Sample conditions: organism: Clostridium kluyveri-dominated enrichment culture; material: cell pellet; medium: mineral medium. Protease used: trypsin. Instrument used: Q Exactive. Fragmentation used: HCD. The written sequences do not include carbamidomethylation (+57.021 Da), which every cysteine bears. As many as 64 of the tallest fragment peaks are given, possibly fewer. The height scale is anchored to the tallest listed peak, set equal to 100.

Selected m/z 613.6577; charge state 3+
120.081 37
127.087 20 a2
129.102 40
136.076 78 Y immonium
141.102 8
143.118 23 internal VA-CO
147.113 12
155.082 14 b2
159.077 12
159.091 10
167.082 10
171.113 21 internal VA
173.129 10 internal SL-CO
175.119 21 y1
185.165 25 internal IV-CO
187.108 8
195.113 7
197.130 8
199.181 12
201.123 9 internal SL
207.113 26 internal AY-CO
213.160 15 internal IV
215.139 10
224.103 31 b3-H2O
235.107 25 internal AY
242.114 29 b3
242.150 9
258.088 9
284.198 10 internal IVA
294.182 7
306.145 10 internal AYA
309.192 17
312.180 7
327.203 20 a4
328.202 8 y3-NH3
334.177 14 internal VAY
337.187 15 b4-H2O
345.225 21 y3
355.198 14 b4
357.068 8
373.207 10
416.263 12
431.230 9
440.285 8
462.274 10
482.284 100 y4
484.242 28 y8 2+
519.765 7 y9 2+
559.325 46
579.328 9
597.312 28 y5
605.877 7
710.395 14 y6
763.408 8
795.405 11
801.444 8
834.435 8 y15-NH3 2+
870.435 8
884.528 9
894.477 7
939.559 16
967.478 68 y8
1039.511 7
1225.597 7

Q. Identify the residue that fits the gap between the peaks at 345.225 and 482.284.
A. The residue matching the gap of 137.059 is histidine (H), residue mass 137.059.

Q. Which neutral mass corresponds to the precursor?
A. Take the m/z, subtract 1.00728, multiply what remains by 3, and you get 1837.951 Da.

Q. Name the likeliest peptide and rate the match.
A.
  GPSLIVAYAPCIN[Deamidated]HGLR (confidence 0.99)

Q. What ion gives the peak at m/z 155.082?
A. It is b2 at m/z 155.082: the first 2 residues (GP), charge 1+.

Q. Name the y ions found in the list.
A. y1, y3, y4, y5, y6, y8 and y9.

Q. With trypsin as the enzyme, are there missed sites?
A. It has none.

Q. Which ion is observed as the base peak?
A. The signal at m/z 482.284 is annotated y4: the last 4 residues (HGLR), charge 1+.